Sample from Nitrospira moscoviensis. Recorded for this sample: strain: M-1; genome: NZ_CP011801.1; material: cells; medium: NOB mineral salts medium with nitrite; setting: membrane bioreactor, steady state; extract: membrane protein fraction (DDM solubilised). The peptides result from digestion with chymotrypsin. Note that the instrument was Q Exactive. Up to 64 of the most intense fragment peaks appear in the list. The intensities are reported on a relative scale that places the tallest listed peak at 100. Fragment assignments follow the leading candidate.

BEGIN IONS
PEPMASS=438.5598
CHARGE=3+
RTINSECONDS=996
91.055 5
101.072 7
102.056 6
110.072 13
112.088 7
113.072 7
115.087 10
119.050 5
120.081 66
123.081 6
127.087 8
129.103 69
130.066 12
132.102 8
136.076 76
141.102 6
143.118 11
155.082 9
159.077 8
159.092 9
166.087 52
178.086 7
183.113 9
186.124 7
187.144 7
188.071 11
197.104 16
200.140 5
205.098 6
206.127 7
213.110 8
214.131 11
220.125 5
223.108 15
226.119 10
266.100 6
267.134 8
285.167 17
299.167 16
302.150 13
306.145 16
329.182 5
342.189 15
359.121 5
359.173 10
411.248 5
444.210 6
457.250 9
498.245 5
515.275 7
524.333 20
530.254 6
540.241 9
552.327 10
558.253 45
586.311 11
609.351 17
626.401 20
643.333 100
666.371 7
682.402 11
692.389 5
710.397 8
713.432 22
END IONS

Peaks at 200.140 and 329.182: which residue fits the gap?
Spacing 129.042 -> glutamate (E), residue mass 129.043.

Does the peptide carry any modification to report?
No.

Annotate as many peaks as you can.
205.098: y1
302.150: y2
359.173: y3
515.275: y4
586.311: y5
643.333: y6
200.140: b2
329.182: b3
444.210: b4
558.253: b6
498.245: y4-17
183.113: b2-17
540.241: b6-18
285.167: GAR internal
342.189: GARG internal
359.121: EDGG internal
102.056: imm. E
112.088: imm. R-17
159.092: imm. W

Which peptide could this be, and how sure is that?
KAEDGGIGARGPW
Probability correct: 0.99
Next best: n/a

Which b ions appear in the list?
b2, b3, b4 and b6.

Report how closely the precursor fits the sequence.
The theoretical m/z is 438.5581, which gives an error of +3.9 ppm.

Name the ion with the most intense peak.
mz=643.333; ion=y6; description=the last 6 residues (GARGPW), charge 1+

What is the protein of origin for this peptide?
Putative Nitrite oxidoreductase, alpha subunit (NITMOv2_4033, A0A0K2GIJ5), residues 1104 to 1116 (not unique: other genes encoding it, 4).